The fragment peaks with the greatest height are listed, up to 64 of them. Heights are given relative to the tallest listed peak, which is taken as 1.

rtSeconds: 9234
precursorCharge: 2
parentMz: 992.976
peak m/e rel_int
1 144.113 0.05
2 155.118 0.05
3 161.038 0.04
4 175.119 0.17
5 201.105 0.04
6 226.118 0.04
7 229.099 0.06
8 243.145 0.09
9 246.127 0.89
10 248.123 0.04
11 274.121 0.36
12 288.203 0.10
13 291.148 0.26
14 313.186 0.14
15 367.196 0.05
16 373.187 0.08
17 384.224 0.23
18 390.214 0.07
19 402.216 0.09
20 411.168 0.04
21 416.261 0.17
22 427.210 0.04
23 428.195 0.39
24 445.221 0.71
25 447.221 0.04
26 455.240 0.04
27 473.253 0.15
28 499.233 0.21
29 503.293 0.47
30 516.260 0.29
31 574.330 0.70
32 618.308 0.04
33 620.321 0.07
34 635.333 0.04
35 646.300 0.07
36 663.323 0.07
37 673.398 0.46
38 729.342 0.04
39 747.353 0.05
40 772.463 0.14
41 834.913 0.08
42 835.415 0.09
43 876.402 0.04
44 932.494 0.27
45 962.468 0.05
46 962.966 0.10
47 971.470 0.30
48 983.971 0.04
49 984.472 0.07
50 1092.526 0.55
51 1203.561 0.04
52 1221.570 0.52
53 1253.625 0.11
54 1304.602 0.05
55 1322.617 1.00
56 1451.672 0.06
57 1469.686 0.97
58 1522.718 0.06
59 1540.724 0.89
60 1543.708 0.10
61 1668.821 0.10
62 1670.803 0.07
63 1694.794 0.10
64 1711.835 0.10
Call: [+43.0058]-C[+57.0215]IKAFTEC[+57.0215]C[+57.0215]VVASQLR 0.75; alternatively C[+57.0215]IK[+43.0058]AFTEC[+57.0215]C[+57.0215]VVASQLR 0.20
Protein match: Complement C5 (C5, P01031)
Ion assignments (top candidate): y1+ (175.119) | y2+ (288.203) | y3+ (416.261) | b3-H2O+ (427.210) | b3-NH3+ (428.195) | b3+ (445.221) | b4-NH3+ (499.233) | y4+ (503.293) | b4+ (516.260) | y5+ (574.330) | a5+ (635.333) | b5-NH3+ (646.300) | b5+ (663.323) | y6+ (673.398) | b6-NH3+ (747.353) | y7+ (772.463) | y14++ (834.913) | y14++ isotope (835.415) | y8+ (932.494) | prec-H2O++ (983.971) | prec-H2O++ isotope (984.472) | y9+ (1092.526) | y10-H2O+ (1203.561) | y10+ (1221.570) | y11-H2O+ (1304.602) | y11+ (1322.617) | y12-H2O+ (1451.672) | y12+ (1469.686) | y13-H2O+ (1522.718) | y13+ (1540.724) | y14+ (1668.821)

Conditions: This sample is of Homo sapiens origin. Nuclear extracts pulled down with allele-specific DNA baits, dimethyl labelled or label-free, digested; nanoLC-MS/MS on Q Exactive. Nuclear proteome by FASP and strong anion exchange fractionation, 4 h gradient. Experimental condition: strain: LoVo. Proteolysis was carried out with trypsin. Fragmentation mode: HCD.